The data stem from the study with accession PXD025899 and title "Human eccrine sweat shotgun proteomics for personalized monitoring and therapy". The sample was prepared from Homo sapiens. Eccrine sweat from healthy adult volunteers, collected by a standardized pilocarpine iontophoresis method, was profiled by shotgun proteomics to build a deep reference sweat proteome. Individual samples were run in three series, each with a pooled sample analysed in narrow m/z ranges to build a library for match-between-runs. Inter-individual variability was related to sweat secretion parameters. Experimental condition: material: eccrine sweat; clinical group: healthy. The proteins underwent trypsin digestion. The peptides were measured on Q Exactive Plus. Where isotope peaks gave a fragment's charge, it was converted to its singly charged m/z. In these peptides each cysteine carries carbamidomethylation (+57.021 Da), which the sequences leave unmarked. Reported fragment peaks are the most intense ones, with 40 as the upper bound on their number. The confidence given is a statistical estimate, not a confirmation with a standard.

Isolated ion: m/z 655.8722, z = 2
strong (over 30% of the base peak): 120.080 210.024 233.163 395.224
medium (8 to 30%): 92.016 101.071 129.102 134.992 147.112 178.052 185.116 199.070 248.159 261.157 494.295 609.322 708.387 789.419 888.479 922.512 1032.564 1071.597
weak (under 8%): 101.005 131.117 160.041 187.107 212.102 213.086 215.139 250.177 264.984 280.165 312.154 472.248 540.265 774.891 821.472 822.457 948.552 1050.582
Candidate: FIQTLVDVFTK
Probability: 99%
Close rivals: nothing close
Mods: none; Mass error: +1.3 ppm; Bond coverage: 9 of 10; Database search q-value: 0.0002; Protein match: Caspase-14 (CASP14, P31944); Position in protein: 187-197; Taxon: Homo sapiens; Observed mass: 1309.730 Da
Ions assigned:
147.112	y1
248.159	y2
395.224	y3
494.295	y4
609.322	y5
708.387	y6
821.472	y7
922.512	y8
1050.582	y9
261.157	b2
129.102	y1-H2O
1032.564	y9-H2O
472.248	b4-H2O
233.163	a2
215.139	internal TL
101.071	immonium Q
120.080	immonium F